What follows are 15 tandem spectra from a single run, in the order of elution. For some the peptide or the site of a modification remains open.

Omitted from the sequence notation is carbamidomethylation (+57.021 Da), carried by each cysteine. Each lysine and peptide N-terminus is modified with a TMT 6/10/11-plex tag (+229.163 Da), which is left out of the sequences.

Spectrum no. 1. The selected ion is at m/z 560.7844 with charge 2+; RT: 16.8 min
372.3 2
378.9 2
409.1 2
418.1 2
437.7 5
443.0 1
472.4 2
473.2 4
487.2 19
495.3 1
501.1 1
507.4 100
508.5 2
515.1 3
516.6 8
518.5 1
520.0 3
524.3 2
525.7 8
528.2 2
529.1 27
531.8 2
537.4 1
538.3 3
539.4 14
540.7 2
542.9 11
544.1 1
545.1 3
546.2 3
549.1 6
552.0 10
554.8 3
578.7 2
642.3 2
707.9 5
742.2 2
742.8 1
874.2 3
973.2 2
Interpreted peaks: nothing assigned
Suggested sequence: unassigned
Measured neutral mass: 1119.554 Da

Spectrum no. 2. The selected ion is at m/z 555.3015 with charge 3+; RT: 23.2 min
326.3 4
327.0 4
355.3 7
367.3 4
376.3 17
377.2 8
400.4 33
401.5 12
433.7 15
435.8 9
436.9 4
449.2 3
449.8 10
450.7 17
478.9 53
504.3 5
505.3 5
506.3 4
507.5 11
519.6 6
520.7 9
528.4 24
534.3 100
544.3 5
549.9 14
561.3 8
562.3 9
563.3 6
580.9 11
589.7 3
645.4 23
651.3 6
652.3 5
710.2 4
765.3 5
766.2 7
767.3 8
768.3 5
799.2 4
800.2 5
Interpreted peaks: nothing assigned
Suggested sequence: no reliable match
Measured neutral mass: 1662.883 Da

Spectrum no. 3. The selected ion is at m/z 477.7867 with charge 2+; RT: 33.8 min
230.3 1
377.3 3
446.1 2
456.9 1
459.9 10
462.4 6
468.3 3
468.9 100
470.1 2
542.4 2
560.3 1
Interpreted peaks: nothing assigned
Suggested sequence: not identified
Measured neutral mass: 953.559 Da

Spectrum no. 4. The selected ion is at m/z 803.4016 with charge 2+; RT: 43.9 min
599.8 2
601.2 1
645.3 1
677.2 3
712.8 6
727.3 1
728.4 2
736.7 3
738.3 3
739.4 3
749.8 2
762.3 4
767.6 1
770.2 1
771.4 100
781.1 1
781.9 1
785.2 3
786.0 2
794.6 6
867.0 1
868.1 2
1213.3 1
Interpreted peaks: nothing assigned
Suggested sequence: not identified
Measured neutral mass: 1604.789 Da

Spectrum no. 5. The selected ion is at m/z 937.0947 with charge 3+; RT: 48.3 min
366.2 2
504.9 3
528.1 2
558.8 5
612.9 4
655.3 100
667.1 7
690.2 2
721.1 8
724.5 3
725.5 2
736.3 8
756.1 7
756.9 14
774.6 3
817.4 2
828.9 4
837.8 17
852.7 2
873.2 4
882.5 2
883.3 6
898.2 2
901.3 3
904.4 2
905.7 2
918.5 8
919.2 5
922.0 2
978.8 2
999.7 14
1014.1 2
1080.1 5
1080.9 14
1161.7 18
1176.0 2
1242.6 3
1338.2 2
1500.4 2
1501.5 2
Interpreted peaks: nothing assigned
Suggested sequence: not identified
Measured neutral mass: 2808.262 Da

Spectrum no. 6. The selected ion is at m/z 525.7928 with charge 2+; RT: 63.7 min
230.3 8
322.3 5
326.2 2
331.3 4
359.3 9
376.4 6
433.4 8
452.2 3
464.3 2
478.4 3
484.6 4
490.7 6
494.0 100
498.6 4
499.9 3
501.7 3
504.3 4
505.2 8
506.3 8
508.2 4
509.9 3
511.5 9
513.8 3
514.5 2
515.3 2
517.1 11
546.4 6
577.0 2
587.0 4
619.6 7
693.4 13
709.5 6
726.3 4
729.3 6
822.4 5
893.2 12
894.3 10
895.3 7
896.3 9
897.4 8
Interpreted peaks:
506.3 y4
331.3 a1
359.3 y3 or b1
517.1 prec-18(2+)
Suggested sequence: ESVFSPR
Estimated confidence: 0.30
Alternative assignments: another sequence or form, 0.70
Measured neutral mass: 1049.571 Da

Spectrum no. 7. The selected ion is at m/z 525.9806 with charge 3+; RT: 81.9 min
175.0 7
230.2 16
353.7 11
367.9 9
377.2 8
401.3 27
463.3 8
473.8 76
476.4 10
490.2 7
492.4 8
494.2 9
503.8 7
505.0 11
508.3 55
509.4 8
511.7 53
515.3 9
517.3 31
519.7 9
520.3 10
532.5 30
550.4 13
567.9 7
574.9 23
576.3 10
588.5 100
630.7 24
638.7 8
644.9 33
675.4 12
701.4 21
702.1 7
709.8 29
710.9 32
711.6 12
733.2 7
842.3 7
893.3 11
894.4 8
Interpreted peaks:
175.0 y1 +R
401.3 y3 +LL
842.3 y7
367.9 b2(2+) +KF
473.8 b4(2+) +PD
588.5 b6(2+) +ND
644.9 b7(2+) +L
701.4 b8(2+) +L
520.3 prec-18(3+)
Suggested sequence: KFPDNDLLR
Estimated confidence: 0.70
Alternative assignments: another sequence or form, 0.30
Measured neutral mass: 1574.920 Da

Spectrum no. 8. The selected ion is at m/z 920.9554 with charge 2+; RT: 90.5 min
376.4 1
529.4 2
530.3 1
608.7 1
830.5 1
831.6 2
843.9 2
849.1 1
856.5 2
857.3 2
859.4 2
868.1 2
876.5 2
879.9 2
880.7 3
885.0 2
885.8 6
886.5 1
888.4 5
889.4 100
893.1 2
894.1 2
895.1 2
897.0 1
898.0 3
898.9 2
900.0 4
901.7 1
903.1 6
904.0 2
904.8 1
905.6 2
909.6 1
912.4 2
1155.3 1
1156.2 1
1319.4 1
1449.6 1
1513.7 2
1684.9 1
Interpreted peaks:
529.4 b3 +VAE
Suggested sequence: VAETM[Oxidation]CYAYMK
Estimated confidence: 0.60
Alternative assignments: VAETMCYAYM[Oxidation]K, 0.30
The peaks do not settle the modification site.
Source protein: UDP-glucuronic acid decarboxylase 1 (UXS1, Q8NBZ7)
Measured neutral mass: 1839.896 Da

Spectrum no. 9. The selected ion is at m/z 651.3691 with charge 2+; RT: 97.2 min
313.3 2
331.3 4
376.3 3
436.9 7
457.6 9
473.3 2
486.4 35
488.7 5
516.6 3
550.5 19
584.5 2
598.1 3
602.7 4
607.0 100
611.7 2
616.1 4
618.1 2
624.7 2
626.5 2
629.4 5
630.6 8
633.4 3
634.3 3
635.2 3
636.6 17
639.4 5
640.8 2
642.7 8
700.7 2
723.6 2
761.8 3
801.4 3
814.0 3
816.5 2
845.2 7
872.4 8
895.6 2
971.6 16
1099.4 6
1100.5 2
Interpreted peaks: nothing assigned
Suggested sequence: unknown
Measured neutral mass: 1300.724 Da

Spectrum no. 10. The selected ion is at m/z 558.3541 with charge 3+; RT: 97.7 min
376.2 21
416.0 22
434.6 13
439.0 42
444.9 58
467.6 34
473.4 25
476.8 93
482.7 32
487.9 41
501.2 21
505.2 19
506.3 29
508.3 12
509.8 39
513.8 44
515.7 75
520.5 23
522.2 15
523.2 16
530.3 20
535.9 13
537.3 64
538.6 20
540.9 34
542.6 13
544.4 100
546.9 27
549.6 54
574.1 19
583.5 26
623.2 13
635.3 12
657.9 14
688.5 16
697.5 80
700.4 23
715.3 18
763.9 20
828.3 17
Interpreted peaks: nothing assigned
Suggested sequence: no reliable match
Measured neutral mass: 1672.040 Da

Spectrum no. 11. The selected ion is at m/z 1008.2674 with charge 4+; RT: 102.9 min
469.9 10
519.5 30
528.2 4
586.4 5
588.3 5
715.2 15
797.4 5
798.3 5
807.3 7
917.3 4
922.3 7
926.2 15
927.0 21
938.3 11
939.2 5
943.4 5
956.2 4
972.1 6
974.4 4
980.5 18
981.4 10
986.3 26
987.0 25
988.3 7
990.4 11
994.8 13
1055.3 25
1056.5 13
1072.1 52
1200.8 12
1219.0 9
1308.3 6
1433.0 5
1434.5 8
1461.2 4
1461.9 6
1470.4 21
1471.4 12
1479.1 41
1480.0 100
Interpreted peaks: nothing assigned
Suggested sequence: no reliable match
Measured neutral mass: 4029.040 Da

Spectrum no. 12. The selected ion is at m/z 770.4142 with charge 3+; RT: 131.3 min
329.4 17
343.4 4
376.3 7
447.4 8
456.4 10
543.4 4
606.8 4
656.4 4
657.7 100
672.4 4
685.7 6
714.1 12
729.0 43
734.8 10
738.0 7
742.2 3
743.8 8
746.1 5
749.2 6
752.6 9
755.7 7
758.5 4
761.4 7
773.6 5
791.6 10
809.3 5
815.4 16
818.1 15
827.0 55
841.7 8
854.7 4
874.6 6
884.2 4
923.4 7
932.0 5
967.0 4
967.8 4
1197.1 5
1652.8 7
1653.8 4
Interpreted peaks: nothing assigned
Suggested sequence: none found
Measured neutral mass: 2308.221 Da

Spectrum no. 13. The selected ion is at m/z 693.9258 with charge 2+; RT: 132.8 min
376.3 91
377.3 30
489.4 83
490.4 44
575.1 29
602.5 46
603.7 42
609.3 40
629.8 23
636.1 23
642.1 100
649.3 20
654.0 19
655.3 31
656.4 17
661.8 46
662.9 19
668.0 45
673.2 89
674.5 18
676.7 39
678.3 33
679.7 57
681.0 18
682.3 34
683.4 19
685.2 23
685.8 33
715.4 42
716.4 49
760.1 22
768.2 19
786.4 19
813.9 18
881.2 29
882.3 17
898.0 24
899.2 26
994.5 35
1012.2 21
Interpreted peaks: nothing assigned
Suggested sequence: no reliable match
Measured neutral mass: 1385.837 Da

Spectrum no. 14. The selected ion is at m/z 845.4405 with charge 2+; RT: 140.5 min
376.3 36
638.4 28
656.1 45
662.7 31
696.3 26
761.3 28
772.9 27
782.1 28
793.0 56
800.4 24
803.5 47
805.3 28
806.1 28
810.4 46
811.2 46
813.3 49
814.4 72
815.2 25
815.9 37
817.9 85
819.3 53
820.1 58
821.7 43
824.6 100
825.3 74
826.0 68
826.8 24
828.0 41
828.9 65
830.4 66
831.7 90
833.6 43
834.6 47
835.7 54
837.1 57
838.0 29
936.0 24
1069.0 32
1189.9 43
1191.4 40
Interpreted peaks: nothing assigned
Suggested sequence: no reliable match
Measured neutral mass: 1688.866 Da

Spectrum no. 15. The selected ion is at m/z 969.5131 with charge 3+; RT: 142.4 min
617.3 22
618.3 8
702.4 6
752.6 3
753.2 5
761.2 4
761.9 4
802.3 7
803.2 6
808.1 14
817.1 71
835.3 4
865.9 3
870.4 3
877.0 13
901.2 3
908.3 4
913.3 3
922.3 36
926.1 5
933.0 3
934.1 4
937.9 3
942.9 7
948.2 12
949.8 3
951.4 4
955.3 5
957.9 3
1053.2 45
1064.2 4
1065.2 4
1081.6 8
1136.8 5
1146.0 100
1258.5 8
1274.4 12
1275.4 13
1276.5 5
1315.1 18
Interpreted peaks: nothing assigned
Suggested sequence: no peptide assigned
Measured neutral mass: 2905.517 Da

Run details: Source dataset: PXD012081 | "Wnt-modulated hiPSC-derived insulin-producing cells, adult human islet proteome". The sample comes from Homo sapiens. Proteolysis: trypsin. Spectra were acquired by CID fragmentation; the instrument was Orbitrap Fusion. The fragment scans are low resolution (about ±0.5 m/z).